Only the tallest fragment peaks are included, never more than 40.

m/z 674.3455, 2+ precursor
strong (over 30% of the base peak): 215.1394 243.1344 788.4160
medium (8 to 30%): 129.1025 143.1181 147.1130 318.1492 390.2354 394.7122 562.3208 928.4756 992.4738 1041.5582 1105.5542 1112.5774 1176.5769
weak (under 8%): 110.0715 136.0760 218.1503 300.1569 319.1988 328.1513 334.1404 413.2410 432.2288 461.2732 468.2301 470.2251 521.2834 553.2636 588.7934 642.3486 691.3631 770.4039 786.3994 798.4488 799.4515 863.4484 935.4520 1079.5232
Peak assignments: 129.10 y1-H2O; 147.11 y1; 215.14 a2; 218.15 y2; 243.13 b2; 300.16 ELG internal; 318.15 LGM[Oxidation] internal; 319.20 y3; 328.15 PET internal; 390.24 y4; 394.71 y8++; 413.24 b4; 461.27 y5; 468.23 y9++; 470.23 PETAA internal; 562.32 y6; 642.35 parent-CH4SO++; 691.36 y7; 770.40 y8-H2O; 788.42 y8; 928.48 y10-CH4SO; 935.45 y9; 992.47 y10; 1041.56 y11-CH4SO; 1105.55 y11
Ranked matches:
1) LELGM[Oxidation]PETAATAK - almost certain, 99%
Modifications: oxidation on M5
Elemental formula: C57H98N14O21S
Calculated mass: 1346.6752 Da
Error: +0.9 ppm
Residues whose order the peaks leave open: L1-E2

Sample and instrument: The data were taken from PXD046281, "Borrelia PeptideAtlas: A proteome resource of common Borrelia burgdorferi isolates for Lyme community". Taxonomy: Borreliella burgdorferi. Conditions of this sample: run type: fraction series; strain: B31-5A4; extract: total proteome, high pH reversed-phase fractionation; fraction: fraction 13.